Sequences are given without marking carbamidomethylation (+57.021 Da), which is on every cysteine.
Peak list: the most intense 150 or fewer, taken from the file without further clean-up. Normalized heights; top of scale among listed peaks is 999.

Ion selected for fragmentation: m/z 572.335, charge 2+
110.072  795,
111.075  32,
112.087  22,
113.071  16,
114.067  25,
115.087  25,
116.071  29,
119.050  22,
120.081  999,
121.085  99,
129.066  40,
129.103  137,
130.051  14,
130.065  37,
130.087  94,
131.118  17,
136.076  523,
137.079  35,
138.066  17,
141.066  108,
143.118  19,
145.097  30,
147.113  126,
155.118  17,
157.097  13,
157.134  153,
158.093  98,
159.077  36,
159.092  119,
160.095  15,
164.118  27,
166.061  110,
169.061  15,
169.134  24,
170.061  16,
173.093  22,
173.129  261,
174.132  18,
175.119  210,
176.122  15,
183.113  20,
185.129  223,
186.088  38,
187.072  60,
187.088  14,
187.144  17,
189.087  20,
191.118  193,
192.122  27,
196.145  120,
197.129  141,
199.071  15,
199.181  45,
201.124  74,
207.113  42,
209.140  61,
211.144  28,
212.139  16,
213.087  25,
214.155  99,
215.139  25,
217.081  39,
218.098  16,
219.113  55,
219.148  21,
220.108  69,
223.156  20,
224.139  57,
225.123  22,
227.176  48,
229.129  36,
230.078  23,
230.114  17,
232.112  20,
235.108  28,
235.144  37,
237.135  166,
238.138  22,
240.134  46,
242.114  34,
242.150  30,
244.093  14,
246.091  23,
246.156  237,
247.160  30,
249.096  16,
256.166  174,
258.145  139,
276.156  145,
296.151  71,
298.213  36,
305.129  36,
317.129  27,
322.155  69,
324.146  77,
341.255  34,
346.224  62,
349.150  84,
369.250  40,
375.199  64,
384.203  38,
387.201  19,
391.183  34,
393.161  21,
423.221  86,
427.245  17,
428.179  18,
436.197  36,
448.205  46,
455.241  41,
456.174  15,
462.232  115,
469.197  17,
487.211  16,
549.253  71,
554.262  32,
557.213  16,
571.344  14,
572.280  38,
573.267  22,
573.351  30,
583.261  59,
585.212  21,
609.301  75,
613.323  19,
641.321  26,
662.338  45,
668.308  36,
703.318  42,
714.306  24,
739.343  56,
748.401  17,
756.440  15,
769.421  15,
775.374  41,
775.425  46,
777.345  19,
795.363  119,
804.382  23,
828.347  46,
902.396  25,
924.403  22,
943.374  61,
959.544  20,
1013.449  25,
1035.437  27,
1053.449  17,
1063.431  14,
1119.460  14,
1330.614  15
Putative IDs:
- IAAIIITGN(+0.98)EK, probability 99%
Mods: deamidation on N9
Theoretical neutral mass: 1142.6547 Da
Bonds covered: 9 of 10
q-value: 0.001
Precursor neutral mass: 1142.655 Da
Assigned peaks:
  147.113 y1
  276.156 y2
  391.183 y3
  448.205 y4
  549.253 y5
  662.338 y6
  775.425 y7
  959.544 y9
  185.129 b2
  256.166 b3
  369.250 b4
  129.103 y1-H2O
  130.087 y1-NH3
  258.145 y2-H2O
  157.134 a2
  341.255 a4

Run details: Organisms in this study: Spodoptera frugiperda and Trichoplusia ni. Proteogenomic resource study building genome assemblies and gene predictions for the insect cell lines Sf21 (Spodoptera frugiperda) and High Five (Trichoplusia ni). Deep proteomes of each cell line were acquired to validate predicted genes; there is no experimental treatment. Experimental condition: strain: Sf21; material: cells; extract: tryptic peptides, high pH reversed-phase prefractionated; method: MaxQuant Andromeda peak list, HCD FTMS. Protease used: trypsin. The peak lists were processed by MaxQuant, which moves fragments of known charge to their 1+ m/z.